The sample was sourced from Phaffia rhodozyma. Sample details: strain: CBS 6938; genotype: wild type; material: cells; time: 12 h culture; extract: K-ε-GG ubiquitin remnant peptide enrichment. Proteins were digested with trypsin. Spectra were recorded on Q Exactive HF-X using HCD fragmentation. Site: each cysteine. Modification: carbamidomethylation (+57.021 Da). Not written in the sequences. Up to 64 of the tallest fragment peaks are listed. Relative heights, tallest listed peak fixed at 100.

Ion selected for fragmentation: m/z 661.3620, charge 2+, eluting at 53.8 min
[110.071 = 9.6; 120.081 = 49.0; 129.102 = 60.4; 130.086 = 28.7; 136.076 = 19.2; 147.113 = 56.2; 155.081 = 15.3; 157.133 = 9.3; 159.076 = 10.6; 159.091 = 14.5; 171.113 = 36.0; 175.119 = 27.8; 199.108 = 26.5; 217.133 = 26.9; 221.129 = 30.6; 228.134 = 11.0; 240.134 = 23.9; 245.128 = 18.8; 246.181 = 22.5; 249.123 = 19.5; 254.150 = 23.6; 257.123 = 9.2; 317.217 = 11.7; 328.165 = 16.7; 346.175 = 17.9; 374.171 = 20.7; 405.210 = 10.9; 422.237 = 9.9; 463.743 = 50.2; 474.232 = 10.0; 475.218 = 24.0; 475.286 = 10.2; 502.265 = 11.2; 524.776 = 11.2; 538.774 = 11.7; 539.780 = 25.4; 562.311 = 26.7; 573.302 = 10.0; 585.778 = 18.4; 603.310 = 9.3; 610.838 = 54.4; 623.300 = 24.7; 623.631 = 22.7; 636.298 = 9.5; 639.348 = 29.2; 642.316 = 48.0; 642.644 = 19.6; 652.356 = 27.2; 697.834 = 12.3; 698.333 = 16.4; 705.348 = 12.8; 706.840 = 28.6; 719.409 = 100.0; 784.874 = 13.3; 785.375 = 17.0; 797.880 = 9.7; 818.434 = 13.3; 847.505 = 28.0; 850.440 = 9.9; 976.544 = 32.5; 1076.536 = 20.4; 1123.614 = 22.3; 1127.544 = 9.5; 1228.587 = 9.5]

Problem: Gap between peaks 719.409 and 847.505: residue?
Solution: With a residue mass of 128.095, lysine (K) matches the gap of 128.096.

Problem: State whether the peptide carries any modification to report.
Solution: None to report.

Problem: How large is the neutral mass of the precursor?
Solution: M = (m/z − 1.00728) × 2 = 1320.709 Da.

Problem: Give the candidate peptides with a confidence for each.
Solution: TPFEKPFSAAVK
Confidence: confident

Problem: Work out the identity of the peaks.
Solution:
719.409 → y7
129.102 → y1-H2O
147.113 → y1
610.838 → y11 2+
120.081 → imm. F
171.113 → a2
976.544 → y9
130.086 → y1-NH3
847.505 → y8
652.356 → prec-H2O 2+
217.133 → PF-CO internal
562.311 → y10 2+
199.108 → b2
475.218 → b4
246.181 → y2
1123.614 → y10
374.171 → PFE internal
1076.536 → b10
245.128 → PF internal
346.175 → b3
328.165 → b3-H2O
538.774 → b10 2+
317.217 → y3
502.265 → PFEK internal
405.210 → FEK internal
159.076 → SA internal
475.286 → y5
474.232 → PFSAA internal
573.302 → PFSAAV internal
603.310 → b5

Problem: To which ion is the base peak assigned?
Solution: That's y7 at m/z 719.409, in other words the last 7 residues (PFSAAVK), charge 1+.